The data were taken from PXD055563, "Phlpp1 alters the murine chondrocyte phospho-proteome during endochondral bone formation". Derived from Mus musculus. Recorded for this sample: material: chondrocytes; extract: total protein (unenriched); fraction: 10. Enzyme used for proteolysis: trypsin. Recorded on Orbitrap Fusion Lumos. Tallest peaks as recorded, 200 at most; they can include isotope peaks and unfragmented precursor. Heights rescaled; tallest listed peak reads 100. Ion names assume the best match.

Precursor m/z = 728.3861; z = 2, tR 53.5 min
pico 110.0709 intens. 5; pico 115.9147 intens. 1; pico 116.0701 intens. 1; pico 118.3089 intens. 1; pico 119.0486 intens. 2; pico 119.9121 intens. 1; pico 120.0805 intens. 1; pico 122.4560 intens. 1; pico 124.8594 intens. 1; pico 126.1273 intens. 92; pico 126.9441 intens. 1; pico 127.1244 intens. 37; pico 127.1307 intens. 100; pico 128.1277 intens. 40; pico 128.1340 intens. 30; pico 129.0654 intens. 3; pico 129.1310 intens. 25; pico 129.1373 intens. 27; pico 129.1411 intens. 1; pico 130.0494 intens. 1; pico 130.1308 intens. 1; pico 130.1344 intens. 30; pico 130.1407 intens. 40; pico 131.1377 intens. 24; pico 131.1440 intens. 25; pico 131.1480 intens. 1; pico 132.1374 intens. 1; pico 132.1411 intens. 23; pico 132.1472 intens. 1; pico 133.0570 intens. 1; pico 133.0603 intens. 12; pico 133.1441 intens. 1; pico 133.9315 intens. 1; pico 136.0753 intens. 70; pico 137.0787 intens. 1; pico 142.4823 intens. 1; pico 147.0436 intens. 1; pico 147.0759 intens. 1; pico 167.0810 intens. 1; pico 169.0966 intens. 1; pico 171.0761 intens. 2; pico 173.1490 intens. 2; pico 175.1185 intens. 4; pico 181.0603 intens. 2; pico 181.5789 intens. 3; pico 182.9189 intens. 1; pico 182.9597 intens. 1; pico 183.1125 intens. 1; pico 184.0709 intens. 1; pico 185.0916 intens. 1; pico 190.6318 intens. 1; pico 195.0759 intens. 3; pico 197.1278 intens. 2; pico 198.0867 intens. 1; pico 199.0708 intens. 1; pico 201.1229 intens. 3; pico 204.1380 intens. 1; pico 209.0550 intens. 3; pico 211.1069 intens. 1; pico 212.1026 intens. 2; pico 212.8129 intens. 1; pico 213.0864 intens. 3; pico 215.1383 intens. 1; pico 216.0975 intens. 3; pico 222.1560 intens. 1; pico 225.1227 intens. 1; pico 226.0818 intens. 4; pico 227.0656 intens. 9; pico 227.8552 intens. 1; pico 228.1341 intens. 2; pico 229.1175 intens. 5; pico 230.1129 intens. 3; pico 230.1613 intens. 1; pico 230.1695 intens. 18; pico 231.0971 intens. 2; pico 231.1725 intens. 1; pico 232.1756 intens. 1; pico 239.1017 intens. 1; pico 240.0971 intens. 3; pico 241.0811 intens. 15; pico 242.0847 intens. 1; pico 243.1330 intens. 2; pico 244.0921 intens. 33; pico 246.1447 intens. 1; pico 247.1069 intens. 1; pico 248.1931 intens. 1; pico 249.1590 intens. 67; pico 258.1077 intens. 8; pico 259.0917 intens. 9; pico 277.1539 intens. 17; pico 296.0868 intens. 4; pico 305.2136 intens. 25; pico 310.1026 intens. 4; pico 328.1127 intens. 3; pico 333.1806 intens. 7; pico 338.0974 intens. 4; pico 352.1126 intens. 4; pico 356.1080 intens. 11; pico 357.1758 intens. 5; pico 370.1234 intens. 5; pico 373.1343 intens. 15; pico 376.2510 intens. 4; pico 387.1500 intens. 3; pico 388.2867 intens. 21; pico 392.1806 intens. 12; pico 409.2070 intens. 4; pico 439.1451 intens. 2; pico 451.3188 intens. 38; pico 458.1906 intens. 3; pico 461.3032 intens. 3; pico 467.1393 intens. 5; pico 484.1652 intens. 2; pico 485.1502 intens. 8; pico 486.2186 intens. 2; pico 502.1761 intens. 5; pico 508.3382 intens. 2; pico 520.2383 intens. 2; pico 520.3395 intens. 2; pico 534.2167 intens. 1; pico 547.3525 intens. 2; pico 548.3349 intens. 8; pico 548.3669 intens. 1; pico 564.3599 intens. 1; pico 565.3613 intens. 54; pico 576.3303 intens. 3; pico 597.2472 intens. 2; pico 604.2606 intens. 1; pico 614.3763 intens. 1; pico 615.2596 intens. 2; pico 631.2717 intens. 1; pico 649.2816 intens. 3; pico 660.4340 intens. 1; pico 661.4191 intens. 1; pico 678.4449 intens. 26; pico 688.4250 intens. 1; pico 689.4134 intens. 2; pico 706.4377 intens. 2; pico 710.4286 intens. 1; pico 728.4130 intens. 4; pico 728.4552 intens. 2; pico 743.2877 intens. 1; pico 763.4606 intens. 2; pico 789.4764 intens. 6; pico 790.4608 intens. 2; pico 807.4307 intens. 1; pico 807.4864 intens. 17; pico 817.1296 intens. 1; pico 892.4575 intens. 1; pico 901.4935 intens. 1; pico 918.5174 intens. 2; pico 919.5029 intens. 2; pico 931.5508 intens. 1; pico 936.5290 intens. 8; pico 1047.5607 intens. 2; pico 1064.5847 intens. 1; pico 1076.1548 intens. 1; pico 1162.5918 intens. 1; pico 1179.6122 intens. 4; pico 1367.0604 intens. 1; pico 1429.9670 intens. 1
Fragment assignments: 127.1307 tag reporter, 126.1273 tag reporter, 136.0753 Y immonium, 249.1590 a2, 565.3613 y2, 130.1407 tag reporter, 128.1277 tag reporter, 451.3188 y1, 127.1244 tag reporter, 244.0921 DQ internal, 130.1344 tag reporter, 128.1340 tag reporter, 129.1373 tag reporter, 678.4449 y3, 305.2136 whole tag, 131.1440 tag reporter, 129.1310 tag reporter, 131.1377 tag reporter, 132.1411 tag reporter, 277.1539 b2, 807.4864 y4, 241.0811 EE-H2O internal, 373.1343 DQE internal, 392.1806 b3, 259.0917 EE internal, 936.5290 y5, 548.3349 y2-NH3, 258.1077 QE internal, 789.4764 y4-H2O, 502.1761 DQEE internal, 357.1758 IDQ internal, 229.1175 ID internal, 1179.6122 y7, 387.1500 QEE internal, 201.1229 ID-CO internal, 240.0971 QE-H2O internal, 230.1129 QE-CO internal, 649.2816 b5, 216.0975 DQ-CO internal, 243.1330 EL internal, 486.2186 IDQE internal, 790.4608 y4-NH3, 1047.5607 y6-NH3, 520.2383 b4, 228.1341 LN internal, 918.5174 y5-H2O, 231.0971 EE-CO internal, 919.5029 y5-NH3, 547.3525 y2-H2O, 225.1227 EL-H2O internal, 661.4191 y3-NH3, 129.1411 tag reporter, 132.1472 tag reporter, 132.1374 tag reporter, 130.1308 tag reporter, 631.2717 b5-H2O, 215.1383 EL-CO internal, 1064.5847 y6, 131.1480 tag reporter, 1162.5918 y7-NH3, 660.4340 y3-H2O, 242.0847 EE-H2O internal M+1, 133.1441 tag reporter, 137.0787 Y immonium M+1
Best match: YIDQEELNK[TMTpro]
Confidence: confident, 99%
Formula: C58[13C]7H103N13[15N]2O22
Precursor error: -0.1 ppm
Explained intensity: 80%
Bond coverage: 7 of 8
Precursor neutral mass: 1454.758 Da
Order taken from the database: Y1-I2